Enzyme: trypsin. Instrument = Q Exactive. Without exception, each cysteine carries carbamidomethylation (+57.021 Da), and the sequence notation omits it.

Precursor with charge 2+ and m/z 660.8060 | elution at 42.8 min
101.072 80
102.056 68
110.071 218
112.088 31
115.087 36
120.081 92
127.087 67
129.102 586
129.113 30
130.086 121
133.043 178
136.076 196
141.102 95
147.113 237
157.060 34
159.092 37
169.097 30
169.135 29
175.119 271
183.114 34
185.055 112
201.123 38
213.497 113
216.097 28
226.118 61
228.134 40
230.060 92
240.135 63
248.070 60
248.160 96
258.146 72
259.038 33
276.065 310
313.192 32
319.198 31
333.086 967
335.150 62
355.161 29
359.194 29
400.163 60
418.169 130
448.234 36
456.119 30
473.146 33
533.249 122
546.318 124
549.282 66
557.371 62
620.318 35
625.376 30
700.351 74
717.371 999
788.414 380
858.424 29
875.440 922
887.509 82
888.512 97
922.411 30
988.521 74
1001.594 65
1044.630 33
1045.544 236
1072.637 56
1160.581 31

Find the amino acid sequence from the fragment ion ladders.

At charge 2+, a precursor m/z of 660.8060 gives a neutral mass of 1319.597 Da.

y-ion series, C-terminus onward, starting at 19.018 (water plus a proton):
y1 175.119: +156.101 = R
y2 335.150: +160.031 = C(+57.02)
y3 448.234: +113.084 = L/I
y4 549.282: +101.048 = T
y5 620.318: +71.036 = A
y6 717.371: +97.053 = P
y7 788.414: +71.043 = A
y8 875.440: +87.026 = S
y9 988.521: +113.081 = L/I
y10 1045.544: +57.023 = G
y11 1160.581: +115.037 = D
Delta mass, final y ion to intact peptide (MH+): 160.02 = C(+57.02)

Starting from a proton (1.007), the b series reads from the N-terminus:
b2 276.065: +275.058 = a gap, perhaps C(+57.02) + D
b3 333.086: +57.021 = G

Peptide: CDGLSAPATICR | calculated mass: 1319.596 Da. The masses do not tell L from I, so that choice is not read from the ladders.

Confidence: 99%
Assigned peaks: 112.088 immonium R-NH3 | 129.113 immonium R | 133.043 a1 | 141.102 int(AP-CO) | 169.097 int(AP) | 175.119 y1 | 183.114 int(LS-H2O) | 201.123 int(LS) | 240.135 int(APA) | 248.070 a2 | 258.146 int(GLS) | 276.065 b2 | 333.086 b3 | 335.150 y2 | 448.234 y3 | 549.282 y4 | 620.318 y5 | 700.351 y6-NH3 | 717.371 y6 | 788.414 y7 | 875.440 y8 | 988.521 y9 | 1045.544 y10 | 1160.581 y11